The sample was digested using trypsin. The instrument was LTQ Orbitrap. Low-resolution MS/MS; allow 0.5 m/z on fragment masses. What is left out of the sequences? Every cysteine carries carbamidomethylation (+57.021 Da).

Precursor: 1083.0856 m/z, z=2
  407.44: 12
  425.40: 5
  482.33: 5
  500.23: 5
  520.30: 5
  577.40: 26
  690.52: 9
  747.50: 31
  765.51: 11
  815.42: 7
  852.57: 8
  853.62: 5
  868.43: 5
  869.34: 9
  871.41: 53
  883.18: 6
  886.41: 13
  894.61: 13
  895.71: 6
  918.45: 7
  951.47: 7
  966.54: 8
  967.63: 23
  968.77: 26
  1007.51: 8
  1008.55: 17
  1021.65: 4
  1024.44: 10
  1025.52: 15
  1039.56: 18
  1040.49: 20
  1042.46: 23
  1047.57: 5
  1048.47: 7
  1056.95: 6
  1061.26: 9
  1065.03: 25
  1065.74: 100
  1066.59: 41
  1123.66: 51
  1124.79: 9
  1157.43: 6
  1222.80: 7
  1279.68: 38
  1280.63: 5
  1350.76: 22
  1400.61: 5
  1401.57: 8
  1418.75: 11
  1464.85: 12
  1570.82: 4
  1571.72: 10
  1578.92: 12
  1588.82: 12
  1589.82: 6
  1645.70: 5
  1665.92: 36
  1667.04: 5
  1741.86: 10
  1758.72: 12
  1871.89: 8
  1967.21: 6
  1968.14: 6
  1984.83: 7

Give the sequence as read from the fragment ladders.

The precursor, m/z 1083.0856 with charge state 2+, has neutral mass 2164.157 Da.

From the C-terminus, the y series, with water plus one proton (19.018) as its origin:
y? 407.44: +388.42 = a gap that this step does not resolve
y? 520.30: +112.86 = L/I
y? 577.40: +57.10 = G
y? 690.52: +113.12 = L/I
y? 747.50: +56.98 = G
y? 894.61: +147.11 = F
y? 1008.55: +113.94 = N
y? 1123.66: +115.11 = D
y? 1222.80: +99.14 = V
y? 1279.68: +56.88 = G
y? 1350.76: +71.08 = A
y? 1464.85: +114.09 = N
y? 1578.92: +114.07 = N
y? 1665.92: +87.00 = S
Subtract the last y ion from the whole peptide (MH+): 499.24 = a gap that this step does not resolve

Here is the b series, read from the N-terminus and starting from a proton (1.007):
b? 500.23: +499.22 = a gap that this step does not resolve
b? 815.42: +315.19 = perhaps E + W (order unknown)
b? 886.41: +70.99 = A
b? 1042.46: +156.05 = perhaps R, or G + V (order unknown)
b? 1157.43: +114.97 = D
b? 1418.75: +261.32 = perhaps C(+57.02) + T, or F + N, or M(+15.99) + N (order unknown)
b? 1588.82: +170.07 = perhaps A + V, or G + L/I (order unknown)
b? 1645.70: +56.88 = G
b? 1758.72: +113.02 = L/I
b? 1871.89: +113.17 = L/I
Step from the final b ion to the whole peptide (MH+ - H2O): 275.26 = perhaps C(+57.02) + D, or F + K/Q, or K/Q + M(+15.99) (order unknown)

The steps fix {499.22}SNNAGVDNFGLGLL{275.26}, where a mass stands for residues that they leave open. I and L are not distinguished.

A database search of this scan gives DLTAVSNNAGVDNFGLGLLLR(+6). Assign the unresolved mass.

DLTAV weighs 499.264, for the gap of 499.22.
LR(+6) weighs 275.205, for the gap of 275.26.
The peptide's calculated mass is 2164.158 Da.

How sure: 0.99
Fragment ions: y3 = 407.44, b5-H2O = 482.33, b5 = 500.23, y4 = 520.30, y5 = 577.40, y6 = 690.52, y7 = 747.50, b8 = 815.42, b9-H2O = 868.43, b9-NH3 = 869.34, y17++ = 883.18, b9 = 886.41, y8 = 894.61, y8 isotope = 895.71, y18++ = 918.45, y9 = 1008.55, b11-H2O = 1024.44, b11-NH3 = 1025.52, b11 = 1042.46, y10 = 1123.66, y10 isotope = 1124.79, b12 = 1157.43, y11 = 1222.80, y12 = 1279.68, y12 isotope = 1280.63, y13 = 1350.76, b14-H2O = 1400.61, b14-NH3 = 1401.57, b14 = 1418.75, y14 = 1464.85, b16-H2O = 1570.82, b16-NH3 = 1571.72, y15 = 1578.92, b16 = 1588.82, b16 isotope = 1589.82, b17 = 1645.70, y16 = 1665.92, y16 isotope = 1667.04, b18-NH3 = 1741.86, b18 = 1758.72, b19 = 1871.89